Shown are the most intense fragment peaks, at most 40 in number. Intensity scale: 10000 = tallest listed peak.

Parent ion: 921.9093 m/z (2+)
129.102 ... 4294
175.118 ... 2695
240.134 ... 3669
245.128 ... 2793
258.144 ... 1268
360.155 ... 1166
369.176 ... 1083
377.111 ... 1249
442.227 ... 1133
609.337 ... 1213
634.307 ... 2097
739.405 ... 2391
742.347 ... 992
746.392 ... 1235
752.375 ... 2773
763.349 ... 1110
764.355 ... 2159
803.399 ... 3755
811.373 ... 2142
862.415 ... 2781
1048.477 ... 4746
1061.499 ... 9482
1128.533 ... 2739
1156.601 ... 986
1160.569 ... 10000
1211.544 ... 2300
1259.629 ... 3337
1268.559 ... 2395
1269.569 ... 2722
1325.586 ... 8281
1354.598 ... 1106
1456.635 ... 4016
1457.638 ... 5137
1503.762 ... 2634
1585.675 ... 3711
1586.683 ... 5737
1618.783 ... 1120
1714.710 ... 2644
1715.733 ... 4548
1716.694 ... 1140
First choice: KEEMGGYGEVESWWR (prob. 0.99)
PTMs: none
Chemical formula: C82H115N21O26S
Monoisotopic mass: 1841.8043 Da
Error: -0.1 ppm
Explained intensity: 47%
Bonds covered: 11 of 14
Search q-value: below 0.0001
Protein: Cytochrome c oxidase subunit 1 (COI, P41774)
Location: 7-21
Measured neutral mass: 1841.804 Da
Assignments:
1325.59 → y11
1586.68 → y13 13C
1457.64 → y12 13C
1048.48 → y8
1456.64 → y12
1585.68 → y13
240.13 → b2-H2O
862.42 → y6
1269.57 → y10 13C
175.12 → y1
1714.71 → y14
1268.56 → y10
1211.54 → y9
634.31 → y4
258.14 → b2
763.35 → y5
369.18 → b3-H2O

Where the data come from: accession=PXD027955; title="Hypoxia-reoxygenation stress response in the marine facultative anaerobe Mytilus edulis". Derived from Mytilus edulis. Sample conditions: material: digestive gland mitochondria; extract: phosphoprotein enrichment; treatment: hypoxia-reoxygenation (10 min anoxia, 15 min reoxygenation). For digestion, trypsin was used. Measurements were performed with Q Exactive as the instrument.